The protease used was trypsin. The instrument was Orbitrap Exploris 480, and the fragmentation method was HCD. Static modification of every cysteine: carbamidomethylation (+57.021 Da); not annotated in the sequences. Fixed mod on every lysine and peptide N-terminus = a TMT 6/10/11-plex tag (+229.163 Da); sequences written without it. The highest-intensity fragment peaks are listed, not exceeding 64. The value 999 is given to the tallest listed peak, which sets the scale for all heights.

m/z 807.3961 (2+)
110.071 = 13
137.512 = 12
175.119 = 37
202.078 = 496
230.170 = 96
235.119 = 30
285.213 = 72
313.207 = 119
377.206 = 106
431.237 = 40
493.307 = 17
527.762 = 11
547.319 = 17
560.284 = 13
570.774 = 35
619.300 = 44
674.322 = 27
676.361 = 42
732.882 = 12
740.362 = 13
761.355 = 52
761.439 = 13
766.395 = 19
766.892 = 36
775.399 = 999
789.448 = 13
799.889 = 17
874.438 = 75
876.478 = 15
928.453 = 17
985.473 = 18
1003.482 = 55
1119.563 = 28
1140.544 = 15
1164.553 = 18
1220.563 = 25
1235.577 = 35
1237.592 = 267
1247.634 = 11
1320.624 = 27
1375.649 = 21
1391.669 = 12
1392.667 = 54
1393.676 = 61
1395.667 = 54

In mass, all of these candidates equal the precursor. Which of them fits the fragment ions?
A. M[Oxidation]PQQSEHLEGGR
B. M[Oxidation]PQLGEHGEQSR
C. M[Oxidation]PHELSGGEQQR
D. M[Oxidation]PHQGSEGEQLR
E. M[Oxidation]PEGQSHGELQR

The answer is C. Ion types: b and y; matched: 6 for A, 6 for B, 14 for C, 7 for D and 6 for E.

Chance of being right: 99%
Fragment assignments: 110.071 -> H immonium | 175.119 -> y1 | 230.170 -> intact tag | 377.206 -> b1 | 431.237 -> y3 | 527.762 -> b8^2 | 547.319 -> b3-CH4SO | 560.284 -> y4 | 570.774 -> y10^2 | 619.300 -> y11^2 | 674.322 -> y6 | 676.361 -> b4-CH4SO | 740.362 -> b4 | 761.355 -> y7 | 775.399 -> prec-CH4SO^2 | 789.448 -> b5-CH4SO | 874.438 -> y8 | 876.478 -> b6-CH4SO | 985.473 -> y9-H2O | 1003.482 -> y9 | 1119.563 -> b9-CH4SO | 1140.544 -> y10 | 1220.563 -> y11-NH3 | 1237.592 -> y11